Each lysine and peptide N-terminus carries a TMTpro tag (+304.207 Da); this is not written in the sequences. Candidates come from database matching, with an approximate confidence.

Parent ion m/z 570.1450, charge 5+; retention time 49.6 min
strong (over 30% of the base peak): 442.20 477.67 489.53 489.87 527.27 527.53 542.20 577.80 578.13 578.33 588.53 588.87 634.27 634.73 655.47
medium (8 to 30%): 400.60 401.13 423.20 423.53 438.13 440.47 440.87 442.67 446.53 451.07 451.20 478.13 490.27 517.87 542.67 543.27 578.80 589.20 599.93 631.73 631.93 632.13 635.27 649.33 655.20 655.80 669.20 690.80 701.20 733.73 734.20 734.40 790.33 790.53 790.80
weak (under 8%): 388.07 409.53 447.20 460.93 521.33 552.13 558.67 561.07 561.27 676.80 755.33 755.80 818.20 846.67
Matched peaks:
y1 +K 451.20
y8++ 755.80
b8++ 734.20
b9++ +I 790.53
Proposed peptide: DDPSVSKEILAEAKK (confidence 99%)
Modified residues: only the fixed ones
Calculated mass: 2845.6907 Da
Share of listed intensity explained: 3%
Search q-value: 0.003
Species: Staphylococcus aureus
Residues whose order the peaks leave open: D1-K7, L10-K14

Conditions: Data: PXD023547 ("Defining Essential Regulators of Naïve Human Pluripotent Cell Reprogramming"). Taxon: Homo sapiens. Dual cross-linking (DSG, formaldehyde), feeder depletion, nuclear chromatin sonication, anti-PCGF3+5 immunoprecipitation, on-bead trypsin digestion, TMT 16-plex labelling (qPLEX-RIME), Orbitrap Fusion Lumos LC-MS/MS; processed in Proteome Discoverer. Experimental condition: material: pluripotent stem cell chromatin; extract: anti-PCGF3+5 chromatin immunoprecipitation (RIME). Digestion of the proteins employed trypsin. Acquisition details: instrument Orbitrap Fusion Lumos, fragmentation CID. Fragment tolerance: 0.5 m/z.